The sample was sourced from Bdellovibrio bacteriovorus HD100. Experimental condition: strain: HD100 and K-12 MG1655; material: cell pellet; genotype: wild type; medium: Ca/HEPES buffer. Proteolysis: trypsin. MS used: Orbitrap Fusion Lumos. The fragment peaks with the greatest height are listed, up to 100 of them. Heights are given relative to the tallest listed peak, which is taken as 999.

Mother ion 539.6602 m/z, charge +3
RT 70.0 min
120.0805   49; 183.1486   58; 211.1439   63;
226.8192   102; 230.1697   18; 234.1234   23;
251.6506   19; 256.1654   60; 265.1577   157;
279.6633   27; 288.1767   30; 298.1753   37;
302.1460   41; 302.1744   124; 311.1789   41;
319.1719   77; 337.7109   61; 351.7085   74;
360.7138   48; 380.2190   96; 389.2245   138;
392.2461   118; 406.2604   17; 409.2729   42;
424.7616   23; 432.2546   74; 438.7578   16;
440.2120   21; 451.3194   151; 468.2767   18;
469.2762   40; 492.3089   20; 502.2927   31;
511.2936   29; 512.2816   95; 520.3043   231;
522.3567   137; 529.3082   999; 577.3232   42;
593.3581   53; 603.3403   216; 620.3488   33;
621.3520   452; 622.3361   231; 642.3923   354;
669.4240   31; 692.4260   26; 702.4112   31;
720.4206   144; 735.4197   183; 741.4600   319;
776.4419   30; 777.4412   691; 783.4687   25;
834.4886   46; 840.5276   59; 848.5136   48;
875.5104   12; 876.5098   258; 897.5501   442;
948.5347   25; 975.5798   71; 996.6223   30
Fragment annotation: 183.15: internal LP-CO, 211.14: internal LP, 256.17: internal VGV, 265.16: y(5)++, 298.18: internal PLS, 302.15: y(3)-NH3+, 319.17: y(3)+, 392.25: b(1)+, 432.25: y(4)+, 492.31: a(2)+, 502.29: b(2)-H2O+, 511.29: y(5)-H2O+, 512.28: y(5)-NH3+, 520.30: b(2)+, 529.31: y(5)+, 593.36: a(3)+, 603.34: b(3)-H2O+, 621.35: b(3)+, 642.39: y(6)+, 692.43: a(4)+, 702.41: b(4)-H2O+, 720.42: b(4)+, 741.46: y(7)+, 777.44: b(5)+, 840.53: y(8)+, 848.51: a(6)+, 876.51: b(6)+, 897.55: y(9)+, 975.58: b(7)+, 996.62: y(10)+
Call: (tmtpro)-SQTVGVVLPLSGR
Est. probability: 0.99
Modifications: a TMTpro tag on the N-terminus
Formula: C65[13C]7H126N18[15N]2O21
Calculated monoisotopic mass: 1615.9582 Da
Mass error: +0.4 ppm
Organism: Bdellovibrio bacteriovorus
Order taken from the database: S11-R13